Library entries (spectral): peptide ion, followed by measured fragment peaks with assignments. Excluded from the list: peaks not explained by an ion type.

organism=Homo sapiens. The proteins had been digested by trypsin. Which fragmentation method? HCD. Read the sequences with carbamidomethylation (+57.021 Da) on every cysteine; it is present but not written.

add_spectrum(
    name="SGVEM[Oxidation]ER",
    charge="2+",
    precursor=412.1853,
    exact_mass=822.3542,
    mz=[117.066, 129.103, 145.061, 157.098, 158.092, 175.119, 201.124, 226.120, 229.119, 244.129, 287.136, 290.623, 304.162, 340.158, 387.199, 451.197, 516.242, 562.231, 580.241, 615.310, 672.332, 679.309, 736.331],
    rel_int=[9, 24, 15, 5, 2, 13, 6, 4, 4, 9, 2, 3, 8, 11, 14, 26, 60, 13, 100, 18, 13, 22, 15],
    annotation=["a2", "internal-GV-CO", "b2", "internal-GV", "y1-NH3", "y1", "internal-VE-CO", "b3-H2O", "internal-VE", "b3", "y2-NH3", "y4²⁺", "y2", "y5²⁺", "y3-CH4SO", "y3", "y4-CH4SO", "y4-H2O", "y4", "y5-CH4SO", "y6-CH4SO", "y5", "y6"]
)
Conf.: 0.99

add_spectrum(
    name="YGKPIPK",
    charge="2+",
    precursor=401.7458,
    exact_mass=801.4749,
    mz=[129.103, 130.087, 136.076, 147.113, 183.149, 186.124, 193.098, 211.145, 221.092, 226.156, 244.166, 291.702, 332.164, 339.240, 349.187, 396.261, 446.242, 454.301, 531.327, 559.325, 582.397, 639.420, 656.378],
    rel_int=[64, 9, 81, 17, 10, 32, 2, 8, 2, 23, 100, 2, 3, 11, 4, 12, 12, 31, 3, 37, 9, 36, 4],
    annotation=["y1-H2O", "y1-NH3", "Y immonium", "y1", "internal-PI-CO", "internal-GK", "a2", "internal-PI", "b2", "y2-H2O", "y2", "y5²⁺", "b3-NH3", "y3-H2O", "b3", "internal-GKPI", "b4", "y4", "a5", "b5", "y5", "y6", "b6"]
)
Conf.: 0.99